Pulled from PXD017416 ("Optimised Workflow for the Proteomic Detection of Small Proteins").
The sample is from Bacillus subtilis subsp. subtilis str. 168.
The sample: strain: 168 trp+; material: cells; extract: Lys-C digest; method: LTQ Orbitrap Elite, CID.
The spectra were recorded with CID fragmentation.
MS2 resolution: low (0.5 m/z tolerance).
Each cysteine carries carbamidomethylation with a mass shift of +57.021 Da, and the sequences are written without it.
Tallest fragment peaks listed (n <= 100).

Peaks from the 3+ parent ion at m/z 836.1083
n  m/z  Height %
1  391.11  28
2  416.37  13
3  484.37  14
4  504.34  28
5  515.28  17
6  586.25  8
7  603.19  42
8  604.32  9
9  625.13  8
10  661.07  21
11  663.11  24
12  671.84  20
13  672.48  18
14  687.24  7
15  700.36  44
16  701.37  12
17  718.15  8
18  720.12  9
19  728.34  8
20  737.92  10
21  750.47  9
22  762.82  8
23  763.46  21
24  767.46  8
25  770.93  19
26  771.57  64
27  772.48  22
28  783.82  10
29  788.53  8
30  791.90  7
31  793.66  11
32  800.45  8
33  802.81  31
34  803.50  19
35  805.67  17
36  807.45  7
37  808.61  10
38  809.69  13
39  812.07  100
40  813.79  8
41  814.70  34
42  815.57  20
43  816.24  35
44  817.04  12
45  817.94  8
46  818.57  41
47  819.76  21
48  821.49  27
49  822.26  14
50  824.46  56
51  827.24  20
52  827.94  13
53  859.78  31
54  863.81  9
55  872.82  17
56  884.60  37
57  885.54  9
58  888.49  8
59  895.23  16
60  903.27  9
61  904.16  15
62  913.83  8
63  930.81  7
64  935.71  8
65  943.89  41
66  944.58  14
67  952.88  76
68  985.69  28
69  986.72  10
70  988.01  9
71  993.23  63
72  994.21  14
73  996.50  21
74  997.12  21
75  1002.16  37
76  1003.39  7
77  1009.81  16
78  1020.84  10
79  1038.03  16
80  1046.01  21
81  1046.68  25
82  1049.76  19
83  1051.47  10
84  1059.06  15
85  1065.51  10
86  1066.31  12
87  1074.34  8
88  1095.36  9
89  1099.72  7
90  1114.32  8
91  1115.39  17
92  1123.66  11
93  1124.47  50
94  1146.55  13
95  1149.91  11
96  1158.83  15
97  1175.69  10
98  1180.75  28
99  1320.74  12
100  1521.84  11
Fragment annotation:
416.37  y4
700.36  y7 +NAV
771.57  y8 +A
884.60  y9 +L
985.69  y10 +T
1099.72  y11 +N
671.84  y13++ +RS
872.82  y17++
952.88  y18++ +C
1002.16  y19++ +V
1158.83  y22++ +AEL
391.11  b3 +[Carbamyl]-FAE
504.34  b4 +L
603.19  b5 +V
763.46  b6 +C
1051.47  b9 +SNS
1320.74  b11 +LR
661.07  b11++
1521.84  b13 +SN
812.07  b14++ +T
904.16  b16++ +LA
996.50  b18++ +NA
1046.01  b19++ +V
1124.47  b21++ +GV
1180.75  b22++ +L
1146.55  b10-H2O
515.28  y5 or y15+++
604.32  b5 isotope
701.37  y7 isotope
772.48  y8 isotope
885.54  y9 isotope
986.72  y10 isotope
What it could be:
- [Carbamyl]-FAELVCSNSLRSNTLANAVGVLK: favoured, 80%
Measured neutral mass: 2505.303 Da